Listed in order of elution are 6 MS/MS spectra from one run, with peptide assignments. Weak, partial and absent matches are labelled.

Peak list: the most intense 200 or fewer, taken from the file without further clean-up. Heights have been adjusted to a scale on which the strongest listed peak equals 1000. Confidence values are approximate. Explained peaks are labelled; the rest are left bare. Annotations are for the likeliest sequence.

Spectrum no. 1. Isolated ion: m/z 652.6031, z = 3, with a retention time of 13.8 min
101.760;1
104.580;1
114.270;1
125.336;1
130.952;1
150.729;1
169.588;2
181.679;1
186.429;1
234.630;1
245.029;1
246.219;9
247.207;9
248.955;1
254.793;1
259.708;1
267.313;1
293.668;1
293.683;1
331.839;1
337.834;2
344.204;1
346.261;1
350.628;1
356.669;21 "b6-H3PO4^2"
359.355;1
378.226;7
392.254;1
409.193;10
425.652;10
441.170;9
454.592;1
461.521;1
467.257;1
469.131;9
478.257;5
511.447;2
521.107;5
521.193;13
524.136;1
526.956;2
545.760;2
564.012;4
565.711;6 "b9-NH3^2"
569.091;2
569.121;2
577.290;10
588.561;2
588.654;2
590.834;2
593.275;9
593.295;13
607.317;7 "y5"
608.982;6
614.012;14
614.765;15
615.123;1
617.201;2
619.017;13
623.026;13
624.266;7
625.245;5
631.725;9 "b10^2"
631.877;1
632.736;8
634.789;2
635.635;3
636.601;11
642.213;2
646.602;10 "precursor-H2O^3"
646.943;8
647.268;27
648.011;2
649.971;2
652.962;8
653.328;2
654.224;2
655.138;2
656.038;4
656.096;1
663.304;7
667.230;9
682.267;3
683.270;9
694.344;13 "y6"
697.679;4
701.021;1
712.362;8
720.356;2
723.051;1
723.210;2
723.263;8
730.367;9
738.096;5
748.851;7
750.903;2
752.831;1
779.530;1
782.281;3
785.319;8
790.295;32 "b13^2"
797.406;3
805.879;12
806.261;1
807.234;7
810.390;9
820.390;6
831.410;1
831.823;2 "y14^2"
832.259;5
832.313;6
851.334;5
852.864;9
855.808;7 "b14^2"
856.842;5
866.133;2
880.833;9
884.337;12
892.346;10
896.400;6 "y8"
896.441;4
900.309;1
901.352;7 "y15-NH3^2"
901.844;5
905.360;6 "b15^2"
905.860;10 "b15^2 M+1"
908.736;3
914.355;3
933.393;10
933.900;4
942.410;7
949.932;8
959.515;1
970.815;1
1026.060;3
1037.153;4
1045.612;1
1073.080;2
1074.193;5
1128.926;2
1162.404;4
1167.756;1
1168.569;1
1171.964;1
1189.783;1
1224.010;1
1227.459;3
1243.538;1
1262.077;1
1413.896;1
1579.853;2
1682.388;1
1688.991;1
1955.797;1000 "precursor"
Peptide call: HRPS(+79.97)DHSYSDSTEMVK
How sure: 25%
Other candidates: HRPSDHSY(+79.97)SDSTEMVK [20%]; HRPSDHSYS(+79.97)DSTEMVK [5%]; other [50%]
The doubt is over which residue is modified.
Observed mass: 1954.787 Da

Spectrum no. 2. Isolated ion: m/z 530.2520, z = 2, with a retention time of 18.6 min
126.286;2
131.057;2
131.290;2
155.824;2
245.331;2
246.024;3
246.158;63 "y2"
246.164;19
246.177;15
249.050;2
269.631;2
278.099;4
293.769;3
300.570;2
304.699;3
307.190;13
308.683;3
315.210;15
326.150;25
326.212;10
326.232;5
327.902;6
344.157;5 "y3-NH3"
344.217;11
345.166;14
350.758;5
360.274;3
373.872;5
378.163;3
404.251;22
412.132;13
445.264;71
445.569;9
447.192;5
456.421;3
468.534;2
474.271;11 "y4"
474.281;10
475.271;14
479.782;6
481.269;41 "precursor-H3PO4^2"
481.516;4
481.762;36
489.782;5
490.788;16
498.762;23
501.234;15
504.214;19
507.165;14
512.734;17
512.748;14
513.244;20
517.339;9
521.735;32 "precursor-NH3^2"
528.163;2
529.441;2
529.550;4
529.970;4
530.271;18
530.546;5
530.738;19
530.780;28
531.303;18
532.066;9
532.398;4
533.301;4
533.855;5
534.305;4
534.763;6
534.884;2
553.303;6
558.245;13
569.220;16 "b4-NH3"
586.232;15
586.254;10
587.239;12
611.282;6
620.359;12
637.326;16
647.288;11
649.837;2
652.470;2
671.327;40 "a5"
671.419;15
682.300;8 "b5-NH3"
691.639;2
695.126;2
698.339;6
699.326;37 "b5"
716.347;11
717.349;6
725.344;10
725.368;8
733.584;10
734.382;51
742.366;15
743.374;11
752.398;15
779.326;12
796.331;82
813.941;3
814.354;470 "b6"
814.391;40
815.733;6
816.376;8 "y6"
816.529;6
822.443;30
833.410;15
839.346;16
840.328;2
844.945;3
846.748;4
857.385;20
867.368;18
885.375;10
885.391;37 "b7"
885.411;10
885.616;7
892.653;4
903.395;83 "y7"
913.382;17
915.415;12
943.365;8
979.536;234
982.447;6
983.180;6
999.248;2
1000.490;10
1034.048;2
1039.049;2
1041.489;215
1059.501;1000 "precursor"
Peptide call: RSVY(+79.97)IDAR
How sure: 95%
Mods: phosphorylation on Y4
Elemental formula: C42H71N14O16P
Precursor error: -1.5 ppm
From protein: Zinc finger CCCH domain-containing protein 15 (ZC3H15, Q8WU90)
Observed mass: 1058.489 Da
Stretches of unproven order: V3-Y4

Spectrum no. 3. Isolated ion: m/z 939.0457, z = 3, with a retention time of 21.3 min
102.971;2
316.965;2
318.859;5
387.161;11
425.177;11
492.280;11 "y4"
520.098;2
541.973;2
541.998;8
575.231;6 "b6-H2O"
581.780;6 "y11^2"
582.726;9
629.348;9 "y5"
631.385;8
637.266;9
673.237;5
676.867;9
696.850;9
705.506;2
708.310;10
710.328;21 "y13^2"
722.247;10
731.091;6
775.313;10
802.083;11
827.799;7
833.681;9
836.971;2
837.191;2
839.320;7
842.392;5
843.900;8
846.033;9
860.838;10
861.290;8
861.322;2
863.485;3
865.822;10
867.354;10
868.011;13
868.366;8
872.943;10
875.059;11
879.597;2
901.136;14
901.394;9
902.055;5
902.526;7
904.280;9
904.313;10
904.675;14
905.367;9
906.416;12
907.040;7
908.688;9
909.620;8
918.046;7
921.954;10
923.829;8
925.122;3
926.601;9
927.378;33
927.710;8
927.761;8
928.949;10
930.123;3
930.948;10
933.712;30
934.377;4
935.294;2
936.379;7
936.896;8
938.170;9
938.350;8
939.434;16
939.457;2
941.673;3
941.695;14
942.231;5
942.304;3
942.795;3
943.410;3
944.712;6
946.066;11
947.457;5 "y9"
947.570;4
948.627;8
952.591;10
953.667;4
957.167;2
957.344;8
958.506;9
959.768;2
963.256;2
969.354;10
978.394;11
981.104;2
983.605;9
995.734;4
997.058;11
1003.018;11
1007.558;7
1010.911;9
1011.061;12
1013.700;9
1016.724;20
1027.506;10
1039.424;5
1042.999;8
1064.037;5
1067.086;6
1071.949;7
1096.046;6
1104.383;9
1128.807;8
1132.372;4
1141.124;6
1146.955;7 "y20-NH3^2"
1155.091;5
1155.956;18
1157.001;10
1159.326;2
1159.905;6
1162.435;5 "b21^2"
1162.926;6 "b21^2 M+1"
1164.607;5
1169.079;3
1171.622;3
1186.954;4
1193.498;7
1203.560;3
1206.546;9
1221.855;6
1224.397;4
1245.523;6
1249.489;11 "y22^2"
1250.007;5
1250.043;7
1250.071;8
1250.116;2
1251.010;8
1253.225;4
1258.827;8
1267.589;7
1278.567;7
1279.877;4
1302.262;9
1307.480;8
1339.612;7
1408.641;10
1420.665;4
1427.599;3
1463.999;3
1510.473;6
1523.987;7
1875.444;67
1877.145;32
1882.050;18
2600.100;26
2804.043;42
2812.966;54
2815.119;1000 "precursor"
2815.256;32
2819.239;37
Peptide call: SETSTSDNTETY(+79.97)QENTSSSGHPTFK
How sure: 20%
Other candidates: SETS(+79.97)TSDNTETYQENTSSSGHPTFK [10%]; SETSTS(+79.97)DNTETYQENTSSSGHPTFK [10%]; S(+79.97)ETSTSDNTETYQENTSSSGHPTFK [5%]; other [55%]
The doubt is over which residue is modified.
Observed mass: 2814.115 Da

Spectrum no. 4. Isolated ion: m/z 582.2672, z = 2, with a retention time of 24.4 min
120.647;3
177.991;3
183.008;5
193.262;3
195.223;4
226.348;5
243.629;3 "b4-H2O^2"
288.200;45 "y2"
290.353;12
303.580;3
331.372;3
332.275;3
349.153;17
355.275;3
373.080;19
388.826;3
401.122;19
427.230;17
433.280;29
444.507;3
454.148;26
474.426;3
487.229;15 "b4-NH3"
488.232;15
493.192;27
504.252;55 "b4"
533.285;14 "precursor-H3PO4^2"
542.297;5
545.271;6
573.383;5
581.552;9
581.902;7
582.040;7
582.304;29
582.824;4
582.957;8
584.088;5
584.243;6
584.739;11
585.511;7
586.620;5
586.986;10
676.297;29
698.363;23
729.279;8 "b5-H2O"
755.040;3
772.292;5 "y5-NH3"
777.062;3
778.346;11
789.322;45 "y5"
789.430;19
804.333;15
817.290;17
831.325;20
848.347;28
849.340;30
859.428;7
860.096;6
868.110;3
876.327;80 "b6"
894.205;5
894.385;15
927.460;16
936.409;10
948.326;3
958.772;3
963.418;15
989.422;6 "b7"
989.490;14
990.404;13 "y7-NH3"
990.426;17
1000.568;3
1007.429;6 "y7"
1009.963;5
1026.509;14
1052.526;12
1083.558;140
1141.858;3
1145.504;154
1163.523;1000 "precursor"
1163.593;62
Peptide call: RAFEY(+79.97)EIR
How sure: 90%
Mods: phosphorylation on Y5
Elemental formula: C49H75N14O17P
Precursor error: +2.3 ppm
From protein: Mitotic checkpoint serine/threonine-protein kinase BUB1 beta (BUB1B, O60566)
Observed mass: 1162.520 Da
Stretches of unproven order: A2-F3, Y5-E6

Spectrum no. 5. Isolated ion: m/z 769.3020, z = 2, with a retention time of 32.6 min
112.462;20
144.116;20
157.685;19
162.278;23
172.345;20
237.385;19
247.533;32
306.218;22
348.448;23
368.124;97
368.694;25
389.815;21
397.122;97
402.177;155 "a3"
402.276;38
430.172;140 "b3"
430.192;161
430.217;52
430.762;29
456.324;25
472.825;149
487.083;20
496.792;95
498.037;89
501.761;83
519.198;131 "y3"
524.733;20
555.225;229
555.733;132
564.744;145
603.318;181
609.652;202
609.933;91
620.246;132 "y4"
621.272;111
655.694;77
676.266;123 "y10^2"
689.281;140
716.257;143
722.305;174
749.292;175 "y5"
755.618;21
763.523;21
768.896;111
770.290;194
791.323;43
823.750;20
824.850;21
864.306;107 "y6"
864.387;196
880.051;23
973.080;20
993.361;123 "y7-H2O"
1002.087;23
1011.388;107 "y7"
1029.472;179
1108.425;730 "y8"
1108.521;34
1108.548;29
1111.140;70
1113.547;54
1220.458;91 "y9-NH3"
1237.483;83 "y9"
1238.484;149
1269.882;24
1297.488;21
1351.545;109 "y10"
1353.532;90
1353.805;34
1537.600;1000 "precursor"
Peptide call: WNEPFDETY(+79.97)TR
How sure: 99%
Mods: phosphorylation on Y9
Elemental formula: C66H89N16O25P
Precursor error: -1.8 ppm
From protein: Serpin B9 (SERPINB9, P50453)
Observed mass: 1536.589 Da
Stretches of unproven order: Y9-R11

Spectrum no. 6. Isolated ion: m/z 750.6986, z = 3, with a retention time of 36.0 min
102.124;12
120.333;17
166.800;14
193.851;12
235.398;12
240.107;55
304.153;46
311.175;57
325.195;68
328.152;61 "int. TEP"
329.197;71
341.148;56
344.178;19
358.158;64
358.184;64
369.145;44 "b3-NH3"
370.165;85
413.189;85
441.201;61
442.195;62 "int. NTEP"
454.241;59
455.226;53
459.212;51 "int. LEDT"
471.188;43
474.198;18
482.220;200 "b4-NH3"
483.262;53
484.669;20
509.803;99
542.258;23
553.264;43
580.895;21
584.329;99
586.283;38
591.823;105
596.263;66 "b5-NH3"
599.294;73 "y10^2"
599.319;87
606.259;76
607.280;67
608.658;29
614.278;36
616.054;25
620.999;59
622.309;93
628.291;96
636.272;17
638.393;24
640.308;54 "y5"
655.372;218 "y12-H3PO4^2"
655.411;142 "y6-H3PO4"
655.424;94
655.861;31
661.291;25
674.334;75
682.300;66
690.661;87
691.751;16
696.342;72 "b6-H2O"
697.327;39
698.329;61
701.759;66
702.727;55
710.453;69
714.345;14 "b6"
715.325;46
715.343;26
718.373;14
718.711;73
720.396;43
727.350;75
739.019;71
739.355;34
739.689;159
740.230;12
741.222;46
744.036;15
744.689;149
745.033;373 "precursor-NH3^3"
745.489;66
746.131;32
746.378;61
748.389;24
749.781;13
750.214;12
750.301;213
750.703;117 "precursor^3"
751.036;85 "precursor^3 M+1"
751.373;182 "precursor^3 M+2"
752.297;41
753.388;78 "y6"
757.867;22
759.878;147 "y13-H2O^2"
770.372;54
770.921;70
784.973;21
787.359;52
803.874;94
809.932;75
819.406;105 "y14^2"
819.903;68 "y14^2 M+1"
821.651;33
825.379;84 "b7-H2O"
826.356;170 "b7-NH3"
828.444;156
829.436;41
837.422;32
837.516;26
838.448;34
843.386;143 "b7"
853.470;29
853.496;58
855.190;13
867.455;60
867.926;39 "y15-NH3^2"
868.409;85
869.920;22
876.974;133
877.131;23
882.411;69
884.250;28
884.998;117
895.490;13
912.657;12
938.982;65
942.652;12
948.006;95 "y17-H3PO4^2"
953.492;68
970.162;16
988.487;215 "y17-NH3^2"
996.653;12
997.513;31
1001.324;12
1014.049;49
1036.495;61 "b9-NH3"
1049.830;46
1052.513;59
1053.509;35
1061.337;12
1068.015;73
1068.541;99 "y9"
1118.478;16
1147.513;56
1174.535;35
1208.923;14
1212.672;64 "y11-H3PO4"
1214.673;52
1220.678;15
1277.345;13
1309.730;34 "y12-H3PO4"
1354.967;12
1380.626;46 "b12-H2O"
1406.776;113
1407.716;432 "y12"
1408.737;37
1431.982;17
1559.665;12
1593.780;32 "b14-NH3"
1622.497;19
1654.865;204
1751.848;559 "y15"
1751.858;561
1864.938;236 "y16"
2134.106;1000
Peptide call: QEQINTEPLEDTVLS(+79.97)PTKK
How sure: 85%
Other candidates: QEQINTEPLEDTVLSPT(+79.97)KK [15%]
The doubt is over which residue is modified.
Mods: phosphorylation on S15
Elemental formula: C93H157N24O38P
Precursor error: -3.9 ppm
From protein: DNA-directed RNA polymerase I subunit RPA34 (POLR1G, O15446)
Observed mass: 2249.074 Da
Stretches of unproven order: Q1-Q3, P8-L9, D11-V13, S15-K19

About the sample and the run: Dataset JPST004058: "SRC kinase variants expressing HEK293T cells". The sample was obtained from Homo sapiens. The sample: strain: HEK293T; material: cell lysate; extract: TiO2 phosphopeptide enrichment. Digested with trypsin.